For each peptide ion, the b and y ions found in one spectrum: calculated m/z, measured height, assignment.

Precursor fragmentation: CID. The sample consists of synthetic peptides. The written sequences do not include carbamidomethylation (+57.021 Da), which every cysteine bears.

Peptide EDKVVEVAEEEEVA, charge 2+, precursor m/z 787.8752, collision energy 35
245.077	20	b2
318.166	20	y3
373.172	60	b3
400.213	10	b7^2+
447.209	20	y4
472.240	50	b4
500.253	30	b9^2+
564.775	90	b10^2+
571.309	290	b5
576.251	70	y5
629.296	240	b11^2+
665.840	160	y12^2+
693.817	999	b12^2+
700.351	290	b6
705.294	330	y6
723.354	180	y13^2+
743.351	599	b13^2+
776.331	230	y7
799.420	300	b7
870.457	260	b8
875.399	130	y8
999.499	150	b9
1004.442	250	y9
1103.510	60	y10
1128.542	100	b10
1202.579	30	y11
1257.584	160	b11
1330.674	20	y12
1386.627	230	b12
1445.701	10	y13

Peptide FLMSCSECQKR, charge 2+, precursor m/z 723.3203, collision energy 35
261.160	120	b2
303.214	40	y2
392.200	20	b3
431.272	50	y3
479.232	30	b4
484.208	60	y7^2+
527.724	340	y8^2+
591.303	180	y4
593.244	999	y9^2+
639.263	20	b5
649.786	200	y10^2+
807.378	300	y6
855.338	20	b7
967.408	270	y7
1054.440	480	y8
1143.427	20	b9
1185.481	300	y9
1271.522	50	b10

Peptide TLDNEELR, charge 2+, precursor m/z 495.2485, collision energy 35
175.119	30	y1
215.139	200	b2
288.203	50	y2
330.166	60	b3
388.183	20	y6^2+
417.246	90	y3
444.209	20	b4
444.725	60	y7^2+
546.288	60	y4
573.251	20	b5
660.331	110	y5
702.294	10	b6
775.358	999	y6
815.378	20	b7

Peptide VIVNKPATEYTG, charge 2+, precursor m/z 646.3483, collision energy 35
213.160	152	b2
312.228	63	b3
326.213	25	b6^2+
340.150	101	y3
412.255	25	b8^2+
426.271	89	b4
433.716	13	y8^2+
469.193	38	y4
476.777	51	b9^2+
540.272	240	y10^2+
554.366	253	b5
558.308	291	b10^2+
570.241	126	y5
596.814	63	y11^2+
608.832	999	b11^2+
722.456	63	b7
738.330	316	y7
823.504	139	b8
866.425	101	y8
952.546	303	b9
980.468	240	y9
1079.537	480	y10
1115.609	303	b10

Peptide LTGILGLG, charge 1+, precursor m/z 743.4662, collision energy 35
272.160	20	b3
359.229	80	y4
385.245	100	b4
472.313	10	y5
498.329	250	b5
529.334	50	y6
555.350	340	b6
630.382	40	y7
668.434	999	b7

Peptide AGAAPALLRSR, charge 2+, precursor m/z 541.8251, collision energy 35
175.119	70	y1
200.103	260	b3
262.151	90	y2
271.140	90	b4
322.714	30	y5^2+
358.232	40	y6^2+
368.193	40	b5
406.759	999	y7^2+
411.253	30	b9^2+
418.252	80	y3
439.230	50	b6
442.277	250	y8^2+
454.769	10	b10^2+
477.796	130	y9^2+
506.307	110	y10^2+
531.336	100	y4
552.314	30	b7
644.420	80	y5
665.398	30	b8
715.457	70	y6
812.510	500	y7
821.499	100	b9
883.547	30	y8
908.531	120	b10
954.584	30	y9

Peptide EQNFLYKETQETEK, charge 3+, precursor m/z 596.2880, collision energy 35
258.108	15	b2
368.180	30	y6^2+
377.203	30	y3
496.748	545	y8^2+
506.246	91	y4
578.280	590	y9^2+
632.304	15	b5
634.304	999	y5
708.356	257	y11^2+
735.352	136	y6
756.354	30	b12^2+
765.378	454	y12^2+
864.395	61	y7

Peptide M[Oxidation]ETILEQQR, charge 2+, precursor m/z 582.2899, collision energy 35
175.119	20	y1
277.085	320	b2
303.178	120	y2
337.185	10	y5^2+
378.133	210	b3
431.236	350	y3
444.251	20	y7^2+
491.217	160	b4
560.279	669	y4
604.301	160	b5
673.363	999	y5
733.344	120	b6
786.447	470	y6
861.402	60	b7
887.495	549	y7
989.461	60	b8
1016.537	20	y8

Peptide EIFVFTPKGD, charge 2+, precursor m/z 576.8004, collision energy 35
191.066	10	y2
243.134	90	b2
319.161	20	y3
332.669	20	y6^2+
390.202	130	b3
416.214	410	y4
455.737	70	y8^2+
481.771	30	b8^2+
489.271	250	b4
510.282	130	b9^2+
512.279	200	y9^2+
517.262	559	y5
636.339	140	b5
664.330	999	y6
737.387	100	b6
763.398	220	y7
910.467	340	y8
962.535	20	b8

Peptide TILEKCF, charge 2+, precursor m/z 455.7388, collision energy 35
166.086	20	y1
215.139	310	b2
326.117	30	y2
328.223	50	b3
348.673	60	y5^2+
583.254	120	y4
696.339	999	y5
745.391	30	b6

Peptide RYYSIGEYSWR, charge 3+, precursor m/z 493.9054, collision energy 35
175.119	50	y1
224.619	20	y3^2+
242.121	10	b3^2+
285.637	50	b4^2+
306.150	400	y4^2+
320.172	10	b2
342.179	80	b5^2+
361.198	300	y2
370.690	420	b6^2+
399.182	819	y6^2+
435.211	759	b7^2+
448.230	659	y3
455.725	40	y7^2+
483.235	100	b3
499.241	30	y8^2+
516.743	869	b8^2+
560.259	310	b9^2+
570.267	220	b4
611.294	959	y4
653.299	60	b10^2+
683.351	999	b5
740.336	340	y5
797.358	350	y6
869.415	300	b7

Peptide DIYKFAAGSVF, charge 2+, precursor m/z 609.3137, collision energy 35
229.118	158	b2
265.155	158	y2
352.187	79	y3
369.695	26	b6^2+
392.182	184	b3
405.213	26	b7^2+
409.208	342	y4
477.240	210	b9^2+
480.245	473	y5
495.258	368	y9^2+
520.277	263	b4
526.774	999	b10^2+
551.282	131	y6
551.800	79	y10^2+
667.345	105	b5
698.351	500	y7
738.382	605	b6
809.419	789	b7
826.446	210	y8
866.441	158	b8
953.473	500	b9
989.509	579	y9
1052.541	868	b10

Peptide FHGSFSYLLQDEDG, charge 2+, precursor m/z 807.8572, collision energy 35
285.135	30	b2
320.109	30	y3
342.156	20	b3
413.680	10	b7^2+
429.188	50	b4
435.136	160	y4
470.222	80	b8^2+
526.764	60	b9^2+
563.194	450	y5
576.257	110	b5
590.793	70	b10^2+
648.306	150	b11^2+
663.289	180	b6
676.278	649	y6
712.828	440	b12^2+
734.323	529	y13^2+
770.341	689	b13^2+
789.362	679	y7
826.352	380	b7
939.436	879	b8
952.426	140	y8
1039.458	100	y9
1052.520	999	b9
1180.579	749	b10
1186.526	60	y10
1273.558	10	y11
1295.605	110	b11
1330.580	20	y12
1424.648	40	b12
1467.639	100	y13